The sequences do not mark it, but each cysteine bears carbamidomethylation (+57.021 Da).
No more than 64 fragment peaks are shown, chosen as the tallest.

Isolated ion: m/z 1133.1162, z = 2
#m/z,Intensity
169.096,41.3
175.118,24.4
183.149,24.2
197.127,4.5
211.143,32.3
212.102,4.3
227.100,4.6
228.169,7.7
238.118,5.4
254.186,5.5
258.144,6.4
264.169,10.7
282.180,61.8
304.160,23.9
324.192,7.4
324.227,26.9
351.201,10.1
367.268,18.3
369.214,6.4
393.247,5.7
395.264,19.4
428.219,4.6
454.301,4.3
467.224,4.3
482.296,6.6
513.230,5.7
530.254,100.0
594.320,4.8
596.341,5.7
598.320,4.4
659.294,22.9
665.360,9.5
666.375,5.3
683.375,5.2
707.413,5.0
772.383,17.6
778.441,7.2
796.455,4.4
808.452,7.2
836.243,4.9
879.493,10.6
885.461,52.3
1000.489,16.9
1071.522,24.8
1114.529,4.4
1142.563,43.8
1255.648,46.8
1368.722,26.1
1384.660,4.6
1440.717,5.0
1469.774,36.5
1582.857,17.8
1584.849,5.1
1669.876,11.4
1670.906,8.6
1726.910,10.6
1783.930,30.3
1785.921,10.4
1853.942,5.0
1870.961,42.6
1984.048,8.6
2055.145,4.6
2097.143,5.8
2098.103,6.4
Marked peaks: [(175.118, "y_1"), (304.160, "y_2"), (530.254, "y_4"), (659.294, "y_5"), (772.383, "y_6"), (885.461, "y_7"), (1000.489, "y_8"), (1071.522, "y_9"), (1142.563, "y_10"), (1255.648, "y_11"), (1368.722, "y_12"), (1469.774, "y_13"), (1582.857, "y_14"), (1669.876, "y_15"), (1726.910, "y_16"), (1783.930, "y_17"), (1870.961, "y_18"), (1984.048, "y_19"), (2097.143, "y_20"), (169.096, "b_2"), (282.180, "b_3"), (395.264, "b_4"), (482.296, "b_5"), (596.341, "b_7"), (683.375, "b_8"), (796.455, "b_9"), (513.230, "y_4-NH3"), (1853.942, "y_18-NH3"), (264.169, "b_3-H2O"), (665.360, "b_8-H2O"), (778.441, "b_9-H2O"), (879.493, "b_10-H2O"), (254.186, "a_3"), (367.268, "a_4"), (454.301, "a_5"), (183.149, "internal PL-CO"), (211.143, "internal PL"), (227.100, "internal EP"), (258.144, "internal LSG"), (324.227, "internal PLL")]
Possible sequences:
  APLLSGGSLTILAADLLEPEER, high
Calculated monoisotopic mass: 2264.2264 Da
Share of listed intensity explained: 86%
Backbone bonds with an ion: 19 of 21
Protein match: Uncharacterized protein (NITMOv2_3138, A0A0K2GG02)
Organism: Nitrospira moscoviensis
Measured neutral mass: 2264.218 Da

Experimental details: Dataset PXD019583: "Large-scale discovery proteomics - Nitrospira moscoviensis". Organism: Nitrospira moscoviensis. Experimental condition: run type: fraction series; strain: M-1; genome: NZ_CP011801.1; material: cells; medium: NOB mineral salts medium with nitrite; setting: membrane bioreactor, steady state; extract: soluble protein fraction, high pH reversed-phase fractionated; fraction: high pH fraction 6. Proteolysis was carried out with trypsin. MS used: Q Exactive.